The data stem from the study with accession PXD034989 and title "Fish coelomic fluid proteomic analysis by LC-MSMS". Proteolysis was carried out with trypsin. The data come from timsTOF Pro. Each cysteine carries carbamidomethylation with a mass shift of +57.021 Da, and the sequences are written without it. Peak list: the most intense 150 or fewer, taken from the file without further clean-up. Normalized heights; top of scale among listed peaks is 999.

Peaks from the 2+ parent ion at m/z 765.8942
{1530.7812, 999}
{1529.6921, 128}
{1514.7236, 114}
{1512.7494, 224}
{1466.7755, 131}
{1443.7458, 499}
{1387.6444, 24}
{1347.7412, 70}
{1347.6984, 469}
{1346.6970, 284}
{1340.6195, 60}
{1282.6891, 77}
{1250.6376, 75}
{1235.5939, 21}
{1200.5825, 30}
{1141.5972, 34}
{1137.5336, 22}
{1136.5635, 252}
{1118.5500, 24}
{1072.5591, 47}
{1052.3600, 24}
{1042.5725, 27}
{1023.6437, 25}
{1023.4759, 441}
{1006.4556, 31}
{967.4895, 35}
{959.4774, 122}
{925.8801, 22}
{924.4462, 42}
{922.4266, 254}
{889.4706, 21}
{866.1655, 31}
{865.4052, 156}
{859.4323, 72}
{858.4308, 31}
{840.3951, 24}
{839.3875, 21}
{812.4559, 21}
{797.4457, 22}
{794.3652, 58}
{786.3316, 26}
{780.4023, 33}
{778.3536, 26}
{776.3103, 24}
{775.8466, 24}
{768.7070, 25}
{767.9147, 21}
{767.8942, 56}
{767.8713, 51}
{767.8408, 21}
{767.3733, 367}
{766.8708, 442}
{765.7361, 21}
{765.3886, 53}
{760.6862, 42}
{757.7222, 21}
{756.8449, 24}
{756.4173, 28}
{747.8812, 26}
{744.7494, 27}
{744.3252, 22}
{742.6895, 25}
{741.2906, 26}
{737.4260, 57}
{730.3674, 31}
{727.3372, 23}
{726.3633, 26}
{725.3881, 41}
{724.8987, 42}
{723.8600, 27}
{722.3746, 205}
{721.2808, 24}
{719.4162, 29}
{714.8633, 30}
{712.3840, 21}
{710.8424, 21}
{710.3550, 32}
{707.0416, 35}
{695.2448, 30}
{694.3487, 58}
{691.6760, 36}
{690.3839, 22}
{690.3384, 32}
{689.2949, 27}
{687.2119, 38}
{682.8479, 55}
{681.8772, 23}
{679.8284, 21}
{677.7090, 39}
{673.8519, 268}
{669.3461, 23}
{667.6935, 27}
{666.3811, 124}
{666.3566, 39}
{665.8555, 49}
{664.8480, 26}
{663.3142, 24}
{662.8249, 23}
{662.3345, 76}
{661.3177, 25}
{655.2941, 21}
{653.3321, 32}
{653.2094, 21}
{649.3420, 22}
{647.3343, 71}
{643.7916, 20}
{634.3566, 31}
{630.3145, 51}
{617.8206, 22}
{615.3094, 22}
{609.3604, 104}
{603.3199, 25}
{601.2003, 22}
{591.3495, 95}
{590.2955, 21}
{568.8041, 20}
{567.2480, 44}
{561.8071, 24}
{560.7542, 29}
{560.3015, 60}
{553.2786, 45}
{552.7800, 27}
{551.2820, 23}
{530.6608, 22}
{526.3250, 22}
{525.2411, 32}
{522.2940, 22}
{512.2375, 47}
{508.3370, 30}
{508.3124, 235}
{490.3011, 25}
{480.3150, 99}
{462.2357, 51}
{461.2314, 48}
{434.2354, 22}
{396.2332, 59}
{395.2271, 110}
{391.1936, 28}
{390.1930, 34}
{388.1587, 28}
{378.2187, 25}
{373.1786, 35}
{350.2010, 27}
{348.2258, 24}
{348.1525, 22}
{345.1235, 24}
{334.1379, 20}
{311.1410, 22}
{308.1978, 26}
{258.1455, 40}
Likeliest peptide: SPPLLTGAM[Oxidation]SVANEK
Confidence in the match: 99%
Lower-ranked matches: none close
Mods: oxidation on M9
Molecular formula: C65H111N17O23S
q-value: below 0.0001
Assigned peaks: 390.1930 [y3+] | 461.2314 [y4+] | 560.3015 [y5+] | 647.3343 [y6+] | 794.3652 [y7+] | 865.4052 [y8+] | 922.4266 [y9+] | 1023.4759 [y10+] | 512.2375 [y10++] | 1136.5635 [y11+] | 1346.6970 [y13+] | 673.8519 [y13++] | 1443.7458 [y14+] | 722.3746 [y14++] | 395.2271 [b4+] | 508.3124 [b5+] | 609.3604 [b6+] | 666.3811 [b7+] | 737.4260 [b8+] | 1141.5972 [b12+] | 258.1455 [y2-H2O+] | 630.3145 [y6-NH3+] | 730.3674 [y7-CH4SO+] | 858.4308 [y9-CH4SO+] | 959.4774 [y10-CH4SO+] | 1006.4556 [y10-NH3+] | 1072.5591 [y11-CH4SO+] | 1118.5500 [y11-H2O+] | 1282.6891 [y13-CH4SO+] | 664.8480 [y13-H2O++] | 490.3011 [b5-H2O+] | 591.3495 [b6-H2O+] | 719.4162 [b8-H2O+] | 480.3150 [a5+] | 1530.7812 [parent+] | 308.1978 [internal PPL] | 396.2332 [b4+ iso1]